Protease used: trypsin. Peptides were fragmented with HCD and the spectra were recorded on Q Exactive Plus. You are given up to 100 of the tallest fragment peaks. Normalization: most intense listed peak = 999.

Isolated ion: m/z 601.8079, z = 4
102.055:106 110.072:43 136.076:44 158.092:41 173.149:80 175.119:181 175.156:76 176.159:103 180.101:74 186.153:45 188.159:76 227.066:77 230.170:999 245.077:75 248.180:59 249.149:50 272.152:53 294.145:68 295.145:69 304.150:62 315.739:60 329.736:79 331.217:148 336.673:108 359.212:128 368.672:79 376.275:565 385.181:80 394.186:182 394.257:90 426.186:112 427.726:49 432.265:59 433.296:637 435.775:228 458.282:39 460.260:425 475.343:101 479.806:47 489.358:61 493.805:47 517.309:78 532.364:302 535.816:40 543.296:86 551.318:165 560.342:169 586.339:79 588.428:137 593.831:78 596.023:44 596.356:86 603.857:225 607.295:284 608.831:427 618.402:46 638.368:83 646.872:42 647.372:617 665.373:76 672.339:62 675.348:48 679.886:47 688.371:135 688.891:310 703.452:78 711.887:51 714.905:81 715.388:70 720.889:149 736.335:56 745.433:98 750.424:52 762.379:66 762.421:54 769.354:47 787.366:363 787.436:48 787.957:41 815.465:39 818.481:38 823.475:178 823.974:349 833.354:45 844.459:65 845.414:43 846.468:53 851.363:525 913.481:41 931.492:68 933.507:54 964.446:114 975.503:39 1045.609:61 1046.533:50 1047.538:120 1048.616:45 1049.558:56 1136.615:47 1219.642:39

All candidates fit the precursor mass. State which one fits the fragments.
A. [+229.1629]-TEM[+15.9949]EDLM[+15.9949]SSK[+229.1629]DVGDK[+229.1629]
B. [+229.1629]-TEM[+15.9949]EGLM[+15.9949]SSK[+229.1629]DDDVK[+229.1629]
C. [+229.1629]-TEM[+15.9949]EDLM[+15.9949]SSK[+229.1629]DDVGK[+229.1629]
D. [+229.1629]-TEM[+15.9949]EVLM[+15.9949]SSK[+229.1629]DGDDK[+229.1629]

Answer C: [+229.1629]-TEM[+15.9949]EDLM[+15.9949]SSK[+229.1629]DDVGK[+229.1629].

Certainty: confident
Fragment ions:
376.28  y1
433.30  y2
532.36  y3
762.42  y5
560.34  y6²⁺
603.86  y7²⁺
647.37  y8²⁺
720.89  y9²⁺
331.22  b1
460.26  b2
607.30  b3
736.34  b4
851.36  b5
964.45  b6
638.37  y8-H2O²⁺
688.89  y9-CH4SO²⁺
711.89  y9-H2O²⁺
543.30  b3-CH4SO
672.34  b4-CH4SO
787.37  b5-CH4SO
833.35  b5-H2O
432.27  a2
675.35  SK[+229.1629]DD internal
102.06  imm E
230.17  cleaved tag